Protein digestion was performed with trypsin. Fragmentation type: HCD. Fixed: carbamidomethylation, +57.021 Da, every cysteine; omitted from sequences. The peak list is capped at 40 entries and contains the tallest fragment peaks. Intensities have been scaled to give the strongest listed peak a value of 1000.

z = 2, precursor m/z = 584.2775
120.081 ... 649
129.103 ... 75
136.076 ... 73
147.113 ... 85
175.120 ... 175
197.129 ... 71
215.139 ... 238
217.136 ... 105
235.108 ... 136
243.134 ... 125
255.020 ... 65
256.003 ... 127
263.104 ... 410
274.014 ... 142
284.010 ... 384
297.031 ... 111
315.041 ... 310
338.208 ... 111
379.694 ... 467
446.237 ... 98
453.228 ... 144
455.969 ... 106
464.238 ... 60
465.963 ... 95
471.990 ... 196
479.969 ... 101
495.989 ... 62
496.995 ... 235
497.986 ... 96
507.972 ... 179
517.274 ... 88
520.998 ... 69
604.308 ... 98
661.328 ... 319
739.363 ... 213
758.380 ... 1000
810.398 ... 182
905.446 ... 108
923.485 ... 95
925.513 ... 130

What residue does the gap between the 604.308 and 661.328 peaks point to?
Gap 57.020: glycine (G), residue mass 57.021.

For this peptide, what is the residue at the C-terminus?
Arginine, written R.

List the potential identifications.
1. FDFPGSAGVDR (99%)

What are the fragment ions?
y1 +R	175.120
y4 +GVD	446.237
y5 +A	517.274
y6 +S	604.308
y7 +G	661.328
y8 +P	758.380
y8(2+)	379.694
y9 +F	905.446
y9(2+)	453.228
b2 +FD	263.104
a2	235.108
Imm-F	120.081

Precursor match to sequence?
Against the calculated m/z of 584.2751, the error is +4.1 ppm.

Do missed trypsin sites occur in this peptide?
No missed sites.